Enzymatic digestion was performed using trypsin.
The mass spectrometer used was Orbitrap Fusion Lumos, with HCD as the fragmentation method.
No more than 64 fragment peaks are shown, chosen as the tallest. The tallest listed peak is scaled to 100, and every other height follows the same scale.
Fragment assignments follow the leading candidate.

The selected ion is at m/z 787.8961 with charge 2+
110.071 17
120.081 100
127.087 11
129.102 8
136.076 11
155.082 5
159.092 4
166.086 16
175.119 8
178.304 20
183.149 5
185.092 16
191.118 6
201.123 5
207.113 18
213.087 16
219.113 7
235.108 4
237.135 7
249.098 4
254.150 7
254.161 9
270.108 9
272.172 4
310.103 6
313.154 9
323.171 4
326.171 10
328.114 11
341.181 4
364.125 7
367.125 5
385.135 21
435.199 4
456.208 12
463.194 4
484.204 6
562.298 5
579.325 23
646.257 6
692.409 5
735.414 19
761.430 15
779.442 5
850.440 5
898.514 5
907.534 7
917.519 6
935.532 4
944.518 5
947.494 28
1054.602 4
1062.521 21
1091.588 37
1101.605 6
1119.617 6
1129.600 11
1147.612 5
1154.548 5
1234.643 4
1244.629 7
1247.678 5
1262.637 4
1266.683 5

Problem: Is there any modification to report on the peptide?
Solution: No reportable modification.

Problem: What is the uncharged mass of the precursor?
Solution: That works out to 1573.778 Da: (m/z − 1.00728) × 2.

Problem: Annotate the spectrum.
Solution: 166.086: y1 +F, 313.154: y2 +F, 1091.588: y9, 1247.678: y11 +GV, 213.087: b2 +DP, 328.114: b3 +D, 385.135: b4 +G, 484.204: b5 +V, 947.494: b9, 1062.521: b10 +D, 1262.637: b12 +LS, 310.103: b3-H2O, 367.125: b4-H2O, 1244.629: b12-H2O, 185.092: a2, 456.208: a5, 1234.643: a12, 201.123: internal LS, 207.113: internal SF-CO, 235.108: internal SF, 254.150: internal GVP, 254.161: internal PR, 270.108: internal PDG, 326.171: internal PLD, 579.325: internal PRPLD, 692.409: internal PRPLDL, 120.081: imm(F)

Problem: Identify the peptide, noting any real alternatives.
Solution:
1. DPDGVPRPLDLSFF [near certain]

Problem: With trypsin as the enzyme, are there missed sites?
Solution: No, none.

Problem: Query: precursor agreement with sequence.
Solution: Calculation gives m/z 787.8961, hence an error of 0.0 ppm.

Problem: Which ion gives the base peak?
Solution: The ion at m/z 120.081 is imm(F), corresponding to the immonium ion of phenylalanine.

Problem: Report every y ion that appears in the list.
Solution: y1, y2, y9 and y11.